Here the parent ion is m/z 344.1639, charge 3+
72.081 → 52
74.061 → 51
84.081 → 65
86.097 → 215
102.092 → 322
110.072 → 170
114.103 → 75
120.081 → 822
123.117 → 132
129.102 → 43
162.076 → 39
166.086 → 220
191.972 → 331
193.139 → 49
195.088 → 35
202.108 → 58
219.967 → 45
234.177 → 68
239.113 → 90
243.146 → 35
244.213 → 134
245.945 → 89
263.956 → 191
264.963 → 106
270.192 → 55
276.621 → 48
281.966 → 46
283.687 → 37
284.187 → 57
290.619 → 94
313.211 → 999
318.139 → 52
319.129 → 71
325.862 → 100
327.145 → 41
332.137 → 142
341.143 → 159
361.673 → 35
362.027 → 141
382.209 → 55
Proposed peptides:
1. THGM[Oxidation]HTLAF	90%
Modified residues: oxidation on M4
Calculated mass: 1029.4702 Da
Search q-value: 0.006
Species: Homo sapiens
Neutral mass: 1029.470 Da
Fragment annotation:
- 166.086: y1
- 239.113: b2
- 290.619: b5++
- 341.143: b6++
- 332.137: b6-H2O++
- 74.061: a1
- 86.097: imm(L/I)
- 110.072: imm(H)
- 120.081: imm(F)

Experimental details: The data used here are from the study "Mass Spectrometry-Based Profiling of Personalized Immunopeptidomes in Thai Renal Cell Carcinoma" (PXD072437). The sample analysed here came from Homo sapiens. Experimental condition: material: kidney tumour tissue; clinical group: renal cell carcinoma; extract: HLA class I immunopeptides (W6/32 immunoprecipitation); fraction: 3. Peptides analyzed as is, no protease digest. These spectra were measured on Q Exactive HF.